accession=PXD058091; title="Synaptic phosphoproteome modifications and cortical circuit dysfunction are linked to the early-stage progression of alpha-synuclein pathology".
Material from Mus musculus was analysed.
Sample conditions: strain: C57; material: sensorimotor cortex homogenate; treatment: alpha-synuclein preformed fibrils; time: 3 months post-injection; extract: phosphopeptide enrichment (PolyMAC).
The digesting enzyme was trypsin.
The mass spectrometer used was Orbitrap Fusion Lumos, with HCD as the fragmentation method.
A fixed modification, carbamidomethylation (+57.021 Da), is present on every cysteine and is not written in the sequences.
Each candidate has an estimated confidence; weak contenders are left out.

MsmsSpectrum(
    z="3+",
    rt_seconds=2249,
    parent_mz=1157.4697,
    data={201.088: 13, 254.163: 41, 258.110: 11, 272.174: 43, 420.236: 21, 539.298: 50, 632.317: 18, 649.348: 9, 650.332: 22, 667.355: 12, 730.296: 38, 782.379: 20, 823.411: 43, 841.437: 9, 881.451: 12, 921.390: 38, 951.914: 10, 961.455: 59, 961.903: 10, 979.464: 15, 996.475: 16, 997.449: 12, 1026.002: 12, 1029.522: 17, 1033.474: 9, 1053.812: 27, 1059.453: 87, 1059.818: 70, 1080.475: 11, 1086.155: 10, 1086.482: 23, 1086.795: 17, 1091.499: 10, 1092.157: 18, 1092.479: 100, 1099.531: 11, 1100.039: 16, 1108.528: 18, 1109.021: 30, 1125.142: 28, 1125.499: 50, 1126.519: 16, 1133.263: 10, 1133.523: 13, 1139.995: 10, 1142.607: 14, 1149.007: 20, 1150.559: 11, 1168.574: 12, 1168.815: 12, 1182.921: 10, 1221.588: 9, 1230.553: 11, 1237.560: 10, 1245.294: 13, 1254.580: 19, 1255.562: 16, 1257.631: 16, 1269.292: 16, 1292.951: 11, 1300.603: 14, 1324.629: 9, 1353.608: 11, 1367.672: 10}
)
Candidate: KLEQSKEADIDS[Phospho]S[Phospho]DES[Phospho]DVEEDVDQPSAHK
Assignment confidence: favoured
Precursor neutral mass: 3469.387 Da
Fragment annotation:
539.298  y(5)
1125.499  y(10)
650.332  y(6)-NH3
782.379  y(7)
1254.580  y(11)
1029.522  b(9)
996.475  y(9)
1257.631  b(11)
979.464  y(9)-NH3
1142.607  b(10)
667.355  y(6)
881.451  y(8)
1353.608  y(12)
649.348  y(6)-H2O